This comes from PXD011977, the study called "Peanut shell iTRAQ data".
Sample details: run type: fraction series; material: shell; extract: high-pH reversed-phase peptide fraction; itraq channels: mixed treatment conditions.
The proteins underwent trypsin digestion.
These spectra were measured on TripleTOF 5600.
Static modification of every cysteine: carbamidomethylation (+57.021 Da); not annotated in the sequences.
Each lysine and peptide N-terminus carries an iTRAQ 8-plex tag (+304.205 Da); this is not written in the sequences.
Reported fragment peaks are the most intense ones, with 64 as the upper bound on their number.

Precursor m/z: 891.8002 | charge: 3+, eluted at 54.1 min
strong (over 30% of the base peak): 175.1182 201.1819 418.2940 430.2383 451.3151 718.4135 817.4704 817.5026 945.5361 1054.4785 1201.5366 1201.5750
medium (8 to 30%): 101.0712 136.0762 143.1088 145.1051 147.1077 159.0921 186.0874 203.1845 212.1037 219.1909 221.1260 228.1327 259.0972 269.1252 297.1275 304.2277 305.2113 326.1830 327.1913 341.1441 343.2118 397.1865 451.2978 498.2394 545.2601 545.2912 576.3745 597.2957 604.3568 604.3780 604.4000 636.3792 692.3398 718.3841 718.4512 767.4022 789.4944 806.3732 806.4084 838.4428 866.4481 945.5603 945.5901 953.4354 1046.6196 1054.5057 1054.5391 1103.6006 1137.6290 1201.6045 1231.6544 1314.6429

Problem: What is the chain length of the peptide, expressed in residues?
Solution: 20 residues.

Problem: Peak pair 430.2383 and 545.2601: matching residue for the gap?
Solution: Here the gap is 115.0218, a match for aspartate (D) with its residue mass of 115.0269.

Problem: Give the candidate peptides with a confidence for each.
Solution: LWNVQTGQQLFTFNFDSPAR, probability 99%

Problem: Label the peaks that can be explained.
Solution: {"y1": 175.1182, "y3": 343.2118, "y4": 430.2383, "y5": 545.2601, "y6": 692.3398, "y7": 806.3732, "y8": 953.4354, "y9": 1054.5057, "y10": 1201.5750, "y11": 1314.6429, "b1": 418.2940, "b2": 604.3780, "b3": 718.4135, "b4": 817.5026, "b5": 945.5361, "b7": 1103.6006, "b8": 1231.6544, "y3-NH3": 326.1830, "a2": 576.3745, "int GQ": 186.0874, "int VQ": 228.1327, "imm. Q": 101.0712, "imm. W": 159.0921, "cleaved tag": 305.2113}

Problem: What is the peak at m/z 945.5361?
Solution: You are looking at b5 at m/z 945.5361, which corresponds to the first 5 residues (LWNVQ), charge 1+.

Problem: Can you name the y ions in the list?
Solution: y1, y3, y4, y5, y6, y7, y8, y9, y10 and y11.